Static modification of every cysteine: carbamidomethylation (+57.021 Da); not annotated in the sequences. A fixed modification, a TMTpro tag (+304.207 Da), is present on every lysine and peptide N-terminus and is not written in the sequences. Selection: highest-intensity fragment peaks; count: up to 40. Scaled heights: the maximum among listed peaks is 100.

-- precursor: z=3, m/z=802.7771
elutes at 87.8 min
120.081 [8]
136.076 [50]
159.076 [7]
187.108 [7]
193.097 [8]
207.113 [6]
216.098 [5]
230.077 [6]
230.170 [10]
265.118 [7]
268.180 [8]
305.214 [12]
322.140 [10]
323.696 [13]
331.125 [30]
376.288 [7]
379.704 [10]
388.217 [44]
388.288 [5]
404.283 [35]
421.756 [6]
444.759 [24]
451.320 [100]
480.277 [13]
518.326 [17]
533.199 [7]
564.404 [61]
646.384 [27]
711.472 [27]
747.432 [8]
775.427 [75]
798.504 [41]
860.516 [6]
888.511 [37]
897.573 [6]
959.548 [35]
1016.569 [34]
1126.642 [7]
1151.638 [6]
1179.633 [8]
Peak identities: 451.320 y1 | 564.404 y2 | 711.472 y3 | 798.504 y4 | 897.573 y5 | 1126.642 y8 | 404.283 b1 | 518.326 b2 | 646.384 b3 | 775.427 b4 | 888.511 b5 | 959.548 b6 | 1016.569 b7 | 1179.633 b8 | 376.288 a1 | 747.432 a4 | 860.516 a5 | 1151.638 a8 | 159.076 int(TG) | 187.108 int(VS) | 216.098 int(TGG) | 230.077 int(GGD) | 265.118 int(YT) | 322.140 int(GYT) | 331.125 int(TGGD) | 120.081 imm F | 136.076 imm Y | 305.214 tag ion
Candidates, best first:
1. VNQELAGYTGGDVSFIK (confident, 99%)
Modified residues: only the fixed ones
Formula: C96[13C]14H174N22[15N]4O33
Theoretical neutral mass: 2405.3088 Da
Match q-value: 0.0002
Observed mass: 2405.309 Da
Order taken from the database: G10-D12

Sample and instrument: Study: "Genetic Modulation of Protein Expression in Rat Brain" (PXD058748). This sample is of Rattus norvegicus origin. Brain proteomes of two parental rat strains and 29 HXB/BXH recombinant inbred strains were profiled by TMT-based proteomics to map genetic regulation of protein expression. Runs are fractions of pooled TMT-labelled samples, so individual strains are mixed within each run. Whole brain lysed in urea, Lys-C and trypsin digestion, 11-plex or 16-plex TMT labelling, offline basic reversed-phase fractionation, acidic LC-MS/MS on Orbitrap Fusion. Sample conditions: material: whole brain. Proteins were proteolysed with trypsin. Data were collected with HCD fragmentation on Orbitrap Fusion.